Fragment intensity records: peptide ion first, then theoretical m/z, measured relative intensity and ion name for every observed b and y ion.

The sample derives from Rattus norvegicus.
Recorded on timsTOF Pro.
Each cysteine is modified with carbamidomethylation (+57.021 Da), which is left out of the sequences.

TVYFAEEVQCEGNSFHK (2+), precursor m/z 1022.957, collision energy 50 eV
[284.172,72] <y2>;
[364.187,68] <b3>;
[431.240,65] <y3>;
[511.255,43] <b4>;
[518.272,56] <y4>;
[582.292,56] <b5>;
[689.337,52] <y6>;
[818.379,7] <y7>;
[840.377,39] <b7>;
[939.446,34] <b8>;
[978.410,16] <y8>;
[1067.504,33] <b9>;
[1106.468,100] <y9>;
[1205.537,28] <y10>;
[1334.579,32] <y11>;
[1463.622,18] <y12>;
[1534.659,41] <y13>

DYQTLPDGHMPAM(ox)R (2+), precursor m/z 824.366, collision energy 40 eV
[407.156,100] <b3>;
[490.244,59] <y4>;
[508.204,91] <b4>;
[621.285,74] <y5>;
[621.288,78] <b5>;
[815.365,94] <y7>;
[1027.445,78] <y9>;
[1027.448,72] <b9>;
[1241.577,28] <y11>

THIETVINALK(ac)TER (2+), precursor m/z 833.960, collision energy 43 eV
[239.114,76] <b2>;
[304.162,26] <y2>;
[352.198,54] <b3>;
[405.209,28] <y3>;
[481.241,60] <b4>;
[575.315,29] <y4>;
[582.288,44] <b5>;
[681.357,100] <b6>;
[688.399,34] <y5>;
[759.436,44] <y6>;
[794.441,17] <b7>;
[873.479,26] <y7>;
[908.484,10] <b8>;
[986.563,46] <y8>;
[1085.631,27] <y9>;
[1092.605,12] <b10>;
[1186.679,4] <y10>;
[1262.710,17] <b11>;
[1315.722,20] <y11>;
[1428.806,35] <y12>

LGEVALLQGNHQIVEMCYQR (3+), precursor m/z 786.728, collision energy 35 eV
[470.261,60] <b5>;
[696.429,79] <b7>;
[757.312,49] <y5>;
[767.848,90] <y12++>;
[824.488,69] <b8>;
[886.355,11] <y6>;
[888.419,75] <y14++>;
[944.961,100] <y15++>;
[980.480,74] <y16++>;
[1098.507,83] <y8>

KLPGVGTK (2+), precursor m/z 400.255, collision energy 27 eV
[242.186,26] <b2>;
[305.182,12] <y3>;
[404.250,11] <y4>;
[461.272,18] <y5>;
[558.325,100] <y6>;
[653.398,2] <b7>;
[671.409,24] <y7>